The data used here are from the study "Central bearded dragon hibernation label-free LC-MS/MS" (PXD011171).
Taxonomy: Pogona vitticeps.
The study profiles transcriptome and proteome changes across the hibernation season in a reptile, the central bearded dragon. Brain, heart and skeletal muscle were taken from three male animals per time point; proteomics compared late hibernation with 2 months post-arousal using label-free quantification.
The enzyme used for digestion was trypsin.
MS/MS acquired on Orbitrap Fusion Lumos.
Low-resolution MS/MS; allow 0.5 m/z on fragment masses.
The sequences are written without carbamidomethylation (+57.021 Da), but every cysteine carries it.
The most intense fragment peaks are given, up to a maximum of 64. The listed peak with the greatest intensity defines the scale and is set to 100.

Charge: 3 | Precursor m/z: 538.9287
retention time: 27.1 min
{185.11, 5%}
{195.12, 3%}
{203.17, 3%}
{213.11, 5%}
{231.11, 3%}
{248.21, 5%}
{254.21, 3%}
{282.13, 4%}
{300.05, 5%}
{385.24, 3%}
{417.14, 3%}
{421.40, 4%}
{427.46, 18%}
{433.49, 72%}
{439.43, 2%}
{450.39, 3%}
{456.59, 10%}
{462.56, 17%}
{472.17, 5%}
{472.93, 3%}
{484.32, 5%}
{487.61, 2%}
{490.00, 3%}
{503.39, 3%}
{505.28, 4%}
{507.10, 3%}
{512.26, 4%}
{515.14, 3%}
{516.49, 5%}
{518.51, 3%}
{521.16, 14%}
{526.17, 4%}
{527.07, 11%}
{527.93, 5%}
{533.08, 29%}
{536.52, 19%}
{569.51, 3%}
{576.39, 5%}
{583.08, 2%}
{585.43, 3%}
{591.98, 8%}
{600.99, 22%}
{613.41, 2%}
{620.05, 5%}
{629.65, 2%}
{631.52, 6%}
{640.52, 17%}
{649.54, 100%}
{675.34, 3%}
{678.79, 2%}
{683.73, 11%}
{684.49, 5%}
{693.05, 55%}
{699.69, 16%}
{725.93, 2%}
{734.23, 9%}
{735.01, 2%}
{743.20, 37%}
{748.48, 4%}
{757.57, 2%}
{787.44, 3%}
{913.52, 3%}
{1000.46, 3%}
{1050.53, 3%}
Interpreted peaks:
a2	203.17
b2-H2O	213.11
y2	248.21
y3	385.24
y11-H2O^3	427.46
y11^3	433.49
y12^3	462.56
y4	484.32
b5-H2O	526.17
prec-H2O^3	533.08
y9^2	536.52
y10-H2O^2	591.98
y10^2	600.99
y5	613.41
y11-H2O^2	640.52
y11^2	649.54
y12^2	693.05
y13^2	743.20
y7	787.44
Proposed sequence: ETSPEQRSSEVHTK
Probability: 99%
Alternative assignments: nothing close
Mods: none; Mass error: -0.2 ppm; Explained intensity: 68%; Bonds covered: 10 of 13; Source protein: Desmin (DES, A0A6J0THG0); Position in protein: 422-435; Taxon: Pogona vitticeps; Order not fixed by the main ion series: Q6-R7, T13-K14